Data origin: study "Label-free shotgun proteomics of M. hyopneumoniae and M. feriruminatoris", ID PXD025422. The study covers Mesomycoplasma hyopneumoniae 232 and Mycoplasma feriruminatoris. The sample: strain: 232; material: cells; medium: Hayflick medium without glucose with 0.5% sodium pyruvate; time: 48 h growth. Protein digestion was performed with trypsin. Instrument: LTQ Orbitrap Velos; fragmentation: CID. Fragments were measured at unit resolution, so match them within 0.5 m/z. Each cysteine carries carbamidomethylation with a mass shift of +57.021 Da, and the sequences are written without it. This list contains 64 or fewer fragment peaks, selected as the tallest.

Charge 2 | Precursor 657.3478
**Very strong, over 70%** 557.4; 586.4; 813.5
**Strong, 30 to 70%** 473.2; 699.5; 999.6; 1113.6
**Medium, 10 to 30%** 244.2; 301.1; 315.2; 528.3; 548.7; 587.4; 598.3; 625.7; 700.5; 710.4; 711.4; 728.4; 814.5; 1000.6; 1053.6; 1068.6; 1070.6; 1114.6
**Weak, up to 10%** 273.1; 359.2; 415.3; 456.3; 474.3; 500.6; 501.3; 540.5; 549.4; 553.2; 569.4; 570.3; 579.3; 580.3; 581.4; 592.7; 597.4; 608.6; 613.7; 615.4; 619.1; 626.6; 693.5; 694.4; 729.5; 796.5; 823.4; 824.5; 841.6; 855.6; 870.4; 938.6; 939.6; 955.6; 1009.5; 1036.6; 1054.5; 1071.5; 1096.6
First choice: SINWNIINDPK
Probability correct: 99%
Elemental formula: C59H92N16O18
Monoisotopic mass: 1312.6776 Da
Bond coverage: 8 of 10
Neutral mass: 1312.681 Da
Peak identities:
mz,ion
244.2,y2
315.2,b3
359.2,y3
456.3,y4-NH3
473.2,y4
474.3,y4 isotope
501.3,b4
557.4,y9++
569.4,y5-NH3
586.4,y5
587.4,y5 isotope
597.4,b5-H2O
598.3,b5-NH3
615.4,b5
699.5,y6
700.5,y6 isotope
710.4,b6-H2O
711.4,b6-NH3
728.4,b6
729.5,b6 isotope
796.5,y7-NH3
813.5,y7
814.5,y7 isotope
823.4,b7-H2O
824.5,b7-NH3
841.6,b7
938.6,b8-NH3
955.6,b8
999.6,y8
1000.6,y8 isotope
1053.6,b9-NH3
1054.5,b9-NH3 isotope
1070.6,b9
1071.5,b9 isotope
1096.6,y9-NH3
1113.6,y9
1114.6,y9 isotope